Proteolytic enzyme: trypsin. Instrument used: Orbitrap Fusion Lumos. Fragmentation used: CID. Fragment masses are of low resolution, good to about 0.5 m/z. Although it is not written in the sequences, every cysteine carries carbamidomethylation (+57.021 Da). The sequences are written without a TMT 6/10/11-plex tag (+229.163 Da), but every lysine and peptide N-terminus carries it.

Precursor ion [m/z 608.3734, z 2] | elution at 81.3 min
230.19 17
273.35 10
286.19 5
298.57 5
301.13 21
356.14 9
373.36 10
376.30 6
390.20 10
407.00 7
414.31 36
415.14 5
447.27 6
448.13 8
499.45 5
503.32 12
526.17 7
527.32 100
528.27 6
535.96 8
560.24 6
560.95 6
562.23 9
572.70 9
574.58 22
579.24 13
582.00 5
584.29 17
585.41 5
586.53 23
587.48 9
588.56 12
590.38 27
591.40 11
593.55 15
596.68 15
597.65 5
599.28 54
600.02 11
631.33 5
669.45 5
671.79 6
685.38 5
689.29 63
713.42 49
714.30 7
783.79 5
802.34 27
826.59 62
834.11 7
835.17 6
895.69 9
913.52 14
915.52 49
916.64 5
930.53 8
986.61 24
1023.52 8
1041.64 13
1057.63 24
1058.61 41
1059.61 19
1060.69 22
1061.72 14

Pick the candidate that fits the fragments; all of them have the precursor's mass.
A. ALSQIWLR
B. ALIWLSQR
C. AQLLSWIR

ALIWLSQR (B).

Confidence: confident
Ion assignments: 390.20 -> y3+; 503.32 -> y4+; 689.29 -> y5+; 802.34 -> y6+; 915.52 -> y7+; 301.13 -> b1+; 414.31 -> b2+; 527.32 -> b3+; 713.42 -> b4+; 826.59 -> b5+; 913.52 -> b6+; 1041.64 -> b7+; 286.19 -> y2-NH3+; 1023.52 -> b7-H2O+; 499.45 -> a3+; 685.38 -> a4+; 599.28 -> prec-H2O++; 415.14 -> b2+ M+1; 528.27 -> b3+ M+1; 714.30 -> b4+ M+1; 916.64 -> y7+ M+1